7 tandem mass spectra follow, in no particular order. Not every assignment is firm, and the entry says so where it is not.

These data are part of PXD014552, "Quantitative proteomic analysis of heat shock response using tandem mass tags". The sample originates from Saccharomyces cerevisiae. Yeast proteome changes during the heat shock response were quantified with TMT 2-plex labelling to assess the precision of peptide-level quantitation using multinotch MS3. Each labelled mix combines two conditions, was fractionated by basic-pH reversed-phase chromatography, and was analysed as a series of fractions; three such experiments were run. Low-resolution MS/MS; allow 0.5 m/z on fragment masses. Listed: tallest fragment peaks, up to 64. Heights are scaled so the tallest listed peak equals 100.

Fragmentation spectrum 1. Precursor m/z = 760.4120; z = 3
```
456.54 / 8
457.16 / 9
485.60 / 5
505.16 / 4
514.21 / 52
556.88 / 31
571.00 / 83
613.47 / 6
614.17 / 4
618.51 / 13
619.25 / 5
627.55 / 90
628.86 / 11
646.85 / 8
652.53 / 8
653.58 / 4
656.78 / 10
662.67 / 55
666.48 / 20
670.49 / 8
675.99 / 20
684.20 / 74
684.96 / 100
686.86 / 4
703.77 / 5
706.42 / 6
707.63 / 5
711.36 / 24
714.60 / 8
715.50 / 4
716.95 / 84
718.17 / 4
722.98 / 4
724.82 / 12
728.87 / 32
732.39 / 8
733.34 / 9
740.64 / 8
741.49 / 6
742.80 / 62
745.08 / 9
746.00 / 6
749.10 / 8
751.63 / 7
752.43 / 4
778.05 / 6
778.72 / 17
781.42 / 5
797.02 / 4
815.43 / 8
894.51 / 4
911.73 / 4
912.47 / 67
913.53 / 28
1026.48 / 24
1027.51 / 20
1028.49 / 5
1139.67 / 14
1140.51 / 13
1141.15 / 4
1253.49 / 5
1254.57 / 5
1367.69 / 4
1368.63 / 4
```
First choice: (+229.16)-NHYDPNGILNPYK(+229.16)YI, strong, 85%; else (+229.16)-LNNVK(+114.04)DIIDYDVPVYR, very weak, 10%
Different peptides fit this precursor.
Bond coverage: 8 of 14 | Order not shown by the fragments: N1-G7
Annotated peaks, taking the likeliest candidate:
652.53,y3
815.43,y4
912.47,y5
1026.48,y6
1139.67,y7
514.21,b7++
571.00,b8++
1253.49,b9
627.55,b9++
1367.69,b10
684.20,b10++
733.34,b11++
662.67,b13+++
716.95,b14+++
894.51,y5-H2O
618.51,b9-H2O++ or y8-NH3++
646.85,y9-NH3++ or y9-H2O++
653.58,y3 iso1
913.53,y5 iso1
1254.57,b9 iso1
1368.63,b10 iso1

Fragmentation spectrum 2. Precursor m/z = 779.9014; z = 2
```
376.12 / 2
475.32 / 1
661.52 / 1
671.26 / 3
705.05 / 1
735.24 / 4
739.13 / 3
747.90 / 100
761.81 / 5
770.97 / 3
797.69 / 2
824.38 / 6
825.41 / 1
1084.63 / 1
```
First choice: none found

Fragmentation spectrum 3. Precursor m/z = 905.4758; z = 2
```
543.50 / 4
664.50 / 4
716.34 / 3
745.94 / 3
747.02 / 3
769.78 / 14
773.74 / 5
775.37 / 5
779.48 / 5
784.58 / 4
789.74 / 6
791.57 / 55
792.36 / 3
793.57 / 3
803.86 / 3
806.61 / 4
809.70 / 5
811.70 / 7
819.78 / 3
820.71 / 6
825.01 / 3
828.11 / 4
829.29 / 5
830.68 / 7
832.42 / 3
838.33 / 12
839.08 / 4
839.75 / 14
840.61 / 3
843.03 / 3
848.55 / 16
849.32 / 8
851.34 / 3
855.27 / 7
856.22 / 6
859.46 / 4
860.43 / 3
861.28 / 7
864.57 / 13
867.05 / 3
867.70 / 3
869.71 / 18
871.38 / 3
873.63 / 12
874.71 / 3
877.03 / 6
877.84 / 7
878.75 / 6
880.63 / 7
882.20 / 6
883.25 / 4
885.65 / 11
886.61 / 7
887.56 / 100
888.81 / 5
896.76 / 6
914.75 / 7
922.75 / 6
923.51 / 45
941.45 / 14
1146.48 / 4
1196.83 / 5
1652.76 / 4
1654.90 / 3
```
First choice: unknown

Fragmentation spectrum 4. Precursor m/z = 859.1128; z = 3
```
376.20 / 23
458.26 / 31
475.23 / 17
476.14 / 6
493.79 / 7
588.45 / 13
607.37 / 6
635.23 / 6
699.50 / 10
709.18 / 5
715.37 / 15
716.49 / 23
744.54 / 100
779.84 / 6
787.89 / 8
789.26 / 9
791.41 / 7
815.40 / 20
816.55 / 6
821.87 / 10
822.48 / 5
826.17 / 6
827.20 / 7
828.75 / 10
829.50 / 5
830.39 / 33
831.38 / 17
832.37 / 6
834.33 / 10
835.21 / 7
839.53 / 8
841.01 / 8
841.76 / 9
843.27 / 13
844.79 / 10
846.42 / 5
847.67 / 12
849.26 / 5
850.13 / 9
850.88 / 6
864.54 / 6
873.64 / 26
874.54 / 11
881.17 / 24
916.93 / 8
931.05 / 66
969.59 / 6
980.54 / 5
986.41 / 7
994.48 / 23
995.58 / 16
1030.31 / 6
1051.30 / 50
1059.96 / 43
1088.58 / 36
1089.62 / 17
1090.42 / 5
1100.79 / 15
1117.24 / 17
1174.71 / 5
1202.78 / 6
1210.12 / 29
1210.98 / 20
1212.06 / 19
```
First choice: (+229.16)-LDQEDRPEC(+57.02)DSWVQLVK(+229.16), very strong, 99%
Bond coverage: 12 of 16 | Order not shown by the fragments: Q3-E4, P7-D10
Annotated peaks:
376.20,y1
475.23,y2
588.45,y3
716.49,y4
815.40,y5
1088.58,y7
873.64,y12++
931.05,y13++
1059.96,y15++
1117.24,y16++
458.26,b2
715.37,b4
830.39,b5
493.79,b6++
744.54,b10++
787.89,b11++
881.17,b12++
994.48,b14++
1051.30,b15++
1100.79,b16++
699.50,y4-NH3
864.54,y12-H2O++
476.14,y2 iso1
816.55,y5 iso1
831.38,b5 iso1
1089.62,y7 iso1

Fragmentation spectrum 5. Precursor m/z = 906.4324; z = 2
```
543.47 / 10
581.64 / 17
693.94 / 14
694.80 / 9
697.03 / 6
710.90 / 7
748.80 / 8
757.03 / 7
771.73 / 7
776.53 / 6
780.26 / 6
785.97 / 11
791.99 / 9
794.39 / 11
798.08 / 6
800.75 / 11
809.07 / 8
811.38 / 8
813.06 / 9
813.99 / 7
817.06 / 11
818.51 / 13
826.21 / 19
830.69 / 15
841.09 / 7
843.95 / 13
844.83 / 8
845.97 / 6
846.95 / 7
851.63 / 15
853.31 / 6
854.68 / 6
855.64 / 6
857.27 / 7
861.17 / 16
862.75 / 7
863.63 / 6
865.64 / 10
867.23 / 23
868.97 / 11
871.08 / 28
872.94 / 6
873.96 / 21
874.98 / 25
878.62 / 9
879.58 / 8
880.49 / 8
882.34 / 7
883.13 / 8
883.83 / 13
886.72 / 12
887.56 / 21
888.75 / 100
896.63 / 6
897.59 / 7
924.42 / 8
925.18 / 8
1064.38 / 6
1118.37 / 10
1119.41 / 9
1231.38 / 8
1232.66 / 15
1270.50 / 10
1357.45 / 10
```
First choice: none found

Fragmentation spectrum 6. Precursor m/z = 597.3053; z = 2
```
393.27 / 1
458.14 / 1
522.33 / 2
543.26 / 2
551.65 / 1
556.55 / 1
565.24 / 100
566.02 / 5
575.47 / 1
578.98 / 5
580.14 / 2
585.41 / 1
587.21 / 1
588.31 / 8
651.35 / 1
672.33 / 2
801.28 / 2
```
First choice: none found

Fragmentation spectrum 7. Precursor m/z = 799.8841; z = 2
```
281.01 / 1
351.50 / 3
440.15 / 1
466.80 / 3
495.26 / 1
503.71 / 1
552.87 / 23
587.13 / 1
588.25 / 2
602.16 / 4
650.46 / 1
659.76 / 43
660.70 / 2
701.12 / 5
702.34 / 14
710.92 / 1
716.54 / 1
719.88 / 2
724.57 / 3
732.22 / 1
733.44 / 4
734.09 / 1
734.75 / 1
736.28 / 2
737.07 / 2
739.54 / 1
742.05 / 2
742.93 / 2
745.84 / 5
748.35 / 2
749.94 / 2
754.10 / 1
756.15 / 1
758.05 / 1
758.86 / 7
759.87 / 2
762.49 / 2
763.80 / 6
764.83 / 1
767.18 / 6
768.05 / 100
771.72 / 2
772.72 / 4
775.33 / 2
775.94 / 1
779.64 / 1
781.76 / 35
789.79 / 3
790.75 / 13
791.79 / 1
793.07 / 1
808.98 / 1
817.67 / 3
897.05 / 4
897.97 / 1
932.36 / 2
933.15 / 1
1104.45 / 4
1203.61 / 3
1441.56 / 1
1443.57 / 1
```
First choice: (+229.16)-K(+229.16)DTEGDVDM(+15.99)D, very strong, 99%
Bond coverage: 6 of 9 | Order not shown by the fragments: K1-D2, T3-E4, G5-D6
Annotated peaks:
897.05,y8
702.34,b2
932.36,b4
1104.45,b6
552.87,b6++
1203.61,b7
602.16,b7++
659.76,b8++
733.44,b9++
790.75,precursor-H2O++
897.97,y8 iso1